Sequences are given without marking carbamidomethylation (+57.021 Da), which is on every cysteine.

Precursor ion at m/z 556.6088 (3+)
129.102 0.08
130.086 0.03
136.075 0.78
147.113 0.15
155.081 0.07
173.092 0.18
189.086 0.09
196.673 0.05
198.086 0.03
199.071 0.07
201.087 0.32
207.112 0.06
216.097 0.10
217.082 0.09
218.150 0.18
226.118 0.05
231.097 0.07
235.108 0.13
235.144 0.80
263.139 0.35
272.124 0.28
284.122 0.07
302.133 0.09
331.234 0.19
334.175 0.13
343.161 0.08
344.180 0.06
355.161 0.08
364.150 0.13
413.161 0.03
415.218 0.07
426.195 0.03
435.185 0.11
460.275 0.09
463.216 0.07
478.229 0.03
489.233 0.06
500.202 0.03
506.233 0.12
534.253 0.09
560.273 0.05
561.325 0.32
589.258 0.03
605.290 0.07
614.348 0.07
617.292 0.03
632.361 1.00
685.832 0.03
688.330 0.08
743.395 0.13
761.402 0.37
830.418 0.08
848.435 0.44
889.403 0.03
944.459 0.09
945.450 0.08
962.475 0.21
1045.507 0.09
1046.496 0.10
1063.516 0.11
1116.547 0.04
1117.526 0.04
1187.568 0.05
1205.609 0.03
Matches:
1) VYAEAATNSEATELAK 99%
Formula: C71H114N18O28 | Explained intensity: 93% | From protein: Phosphoacetylglucosamine mutase (SMACR_05188, A0A8S8ZSI7) | Position in protein: 518-533 | Species: Sordaria macrospora
Fragment assignments: y1-H2O 129.102, y1-NH3 130.086, imm(Y) 136.075, y1 147.113, internal AT-H2O 155.081, internal AT 173.092, internal SE-CO 189.086, internal TN-H2O 198.086, internal SE-H2O 199.071, internal AE 201.087, internal YA-CO 207.112, internal TN 216.097, internal SE 217.082, y2 218.150, internal TE 231.097, internal YA 235.108, a2 235.144, b2 263.139, internal AEA 272.124, internal EAT-H2O 284.122, internal EAT 302.133, y3 331.234, b3 334.175, internal AEAA 343.161, internal TEL 344.180, internal YAE 364.150, internal ATEL 415.218, internal YAEA 435.185, y4 460.275, b4 463.216, b5 534.253, y5 561.325, b6 605.290, y6-H2O 614.348, y6 632.361, b7-H2O 688.330, y7-H2O 743.395, y7 761.402, y8-H2O 830.418, y8 848.435, b9-H2O 889.403, y9-H2O 944.459, y9-NH3 945.450, y9 962.475, y10-H2O 1045.507, y10-NH3 1046.496, y10 1063.516, y11-H2O 1116.547, y11-NH3 1117.526, y12 1205.609

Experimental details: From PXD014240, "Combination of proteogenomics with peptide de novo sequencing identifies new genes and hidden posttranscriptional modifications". Sample origin: Sordaria macrospora. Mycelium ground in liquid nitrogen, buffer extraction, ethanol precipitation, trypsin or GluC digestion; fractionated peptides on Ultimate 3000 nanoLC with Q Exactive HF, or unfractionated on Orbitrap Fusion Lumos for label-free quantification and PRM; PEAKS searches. Experimental condition: strain: R19027 (wild type); genotype: wild type; genome: PRJNA391581; material: mycelium; time: 7 days; medium: BMM liquid medium; method: trypsin digestion, pH 8. The proteins underwent trypsin digestion.